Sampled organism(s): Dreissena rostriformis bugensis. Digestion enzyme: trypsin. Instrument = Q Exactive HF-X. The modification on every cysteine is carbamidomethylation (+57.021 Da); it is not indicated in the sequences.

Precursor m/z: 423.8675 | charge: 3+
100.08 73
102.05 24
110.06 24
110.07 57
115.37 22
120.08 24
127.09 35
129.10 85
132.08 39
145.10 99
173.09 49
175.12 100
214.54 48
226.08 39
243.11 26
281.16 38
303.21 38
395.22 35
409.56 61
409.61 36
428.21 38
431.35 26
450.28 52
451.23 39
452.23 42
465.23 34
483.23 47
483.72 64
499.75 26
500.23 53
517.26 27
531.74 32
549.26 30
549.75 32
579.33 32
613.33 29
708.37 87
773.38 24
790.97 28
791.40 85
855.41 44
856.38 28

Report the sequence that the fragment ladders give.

Precursor m/z 423.8675, charge 3+, neutral mass 1268.581 Da.

In the y series, reading runs from the C-terminus and begins at water plus a proton (19.018):
y1 175.12: +156.10 = R
y2 303.21: +128.09 = K
y3 450.28: +147.07 = F
y4 579.33: +129.05 = E
y5 708.37: +129.04 = E
y6 855.41: +147.04 = M(+15.99)
Remaining mass between the last y ion and MH+: 414.18 = a stretch that the mass alone does not identify

So far the sequence reads [gap 414.18]M(ox)EEFKR, with masses in place of the unread parts.

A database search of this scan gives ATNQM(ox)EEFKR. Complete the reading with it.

414.18 Da is ATNQ, whose residues add up to 414.186.
Calculated mass 1268.582 Da; observed 1268.581 Da.

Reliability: 99%
Peak labels:
mz,ion
102.05,immonium E
120.08,immonium F
145.10,a2
173.09,b2
175.12,y1
243.11,internal NQ
281.16,y4-H2O²⁺
303.21,y2
428.21,y6²⁺
450.28,y3
483.23,y7-H2O²⁺
483.72,y7-NH3²⁺
517.26,y8-CH4SO²⁺
549.26,y8²⁺
549.75,y8²⁺ M+1
579.33,y4
708.37,y5
791.40,y6-CH4SO
855.41,y6